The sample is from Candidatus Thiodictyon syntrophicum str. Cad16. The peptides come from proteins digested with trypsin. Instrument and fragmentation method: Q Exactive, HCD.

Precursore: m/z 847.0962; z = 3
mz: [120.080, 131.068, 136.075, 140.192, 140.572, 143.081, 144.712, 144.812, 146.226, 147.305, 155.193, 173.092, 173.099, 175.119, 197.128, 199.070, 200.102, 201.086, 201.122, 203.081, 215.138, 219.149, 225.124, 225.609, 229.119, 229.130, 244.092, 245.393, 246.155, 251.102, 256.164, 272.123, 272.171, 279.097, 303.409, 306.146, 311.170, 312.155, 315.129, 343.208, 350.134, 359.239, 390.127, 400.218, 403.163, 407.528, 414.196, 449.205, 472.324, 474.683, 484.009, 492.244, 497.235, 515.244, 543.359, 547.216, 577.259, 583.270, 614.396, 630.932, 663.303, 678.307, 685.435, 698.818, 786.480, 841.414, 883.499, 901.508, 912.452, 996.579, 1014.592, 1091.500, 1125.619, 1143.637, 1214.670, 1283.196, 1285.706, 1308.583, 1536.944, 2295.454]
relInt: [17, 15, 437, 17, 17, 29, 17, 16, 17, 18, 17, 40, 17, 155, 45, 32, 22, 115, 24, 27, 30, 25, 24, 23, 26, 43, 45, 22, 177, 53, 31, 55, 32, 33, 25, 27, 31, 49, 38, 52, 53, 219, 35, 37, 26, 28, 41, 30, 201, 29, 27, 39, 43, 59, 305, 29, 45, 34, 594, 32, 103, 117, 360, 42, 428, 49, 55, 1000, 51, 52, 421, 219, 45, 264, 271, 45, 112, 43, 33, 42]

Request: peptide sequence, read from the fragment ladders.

Neutral precursor mass: 2538.267 Da, from m/z 847.0962 at charge 3+.

In the y series, reading runs from the C-terminus and begins at water plus a proton (19.018):
y1 175.119: +156.101 = R
y2 246.155: +71.036 = A
y3 359.239: +113.084 = L/I
y4 472.324: +113.085 = L/I
y5 543.359: +71.035 = A
y6 614.396: +71.037 = A
y7 685.435: +71.039 = A
y8 786.480: +101.045 = T
y9 901.508: +115.028 = D
y10 1014.592: +113.084 = L/I
y11 1143.637: +129.045 = E
y12 1214.670: +71.033 = A
y13 1285.706: +71.036 = A
What remains between the final y ion and the whole peptide (MH+)? 1253.57 = unidentified residues

b ladder from the N-terminus, baseline proton = 1.007:
b2 201.122: +200.115 = possibly L/I + S, or T + V
b4 400.218: +199.096 = possibly A + Q
b5 515.244: +115.026 = D
b6 678.307: +163.063 = Y
b ion 1091.500: +413.193 = unidentified residues

The complement of y 1285.706 lies 163.08 from b 1091.500: Y

These steps get as far as (200.115 Da)(199.096 Da)DY(413.193 Da)YAAELDTAAALLAR, leaving the gaps open. L = Leu or Ile.

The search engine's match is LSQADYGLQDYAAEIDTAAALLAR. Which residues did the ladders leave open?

200.115: LS, 200.116 by calculation
199.096: QA, 199.096 by calculation
413.193: GLQD, 413.191 by calculation
Peptide mass: 2538.260 Da (calculated).

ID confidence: firm, 99%
Marked peaks:
175.119  y1
246.155  y2
359.239  y3
472.324  y4
543.359  y5
614.396  y6
685.435  y7
786.480  y8
901.508  y9
1014.592  y10
1143.637  y11
1214.670  y12
1285.706  y13
201.122  b2
400.218  b4
515.244  b5
678.307  b6
1091.500  b10
229.130  y2-NH3
883.499  y9-H2O
996.579  y10-H2O
1125.619  y11-H2O
311.170  b3-H2O
312.155  b3-NH3
497.235  b5-H2O
841.414  precursor-NH3^3+
143.081  internal AA
173.092  internal TA
200.102  internal QA
201.086  internal AE
229.119  internal ID
244.092  internal QD
251.102  internal DY-CO
256.164  internal AAL
272.123  internal AAE
279.097  internal DY
306.146  internal YAA
315.129  internal QAD
350.134  internal ADY
414.196  internal GLQD
449.205  internal DYGL
136.075  imm. Y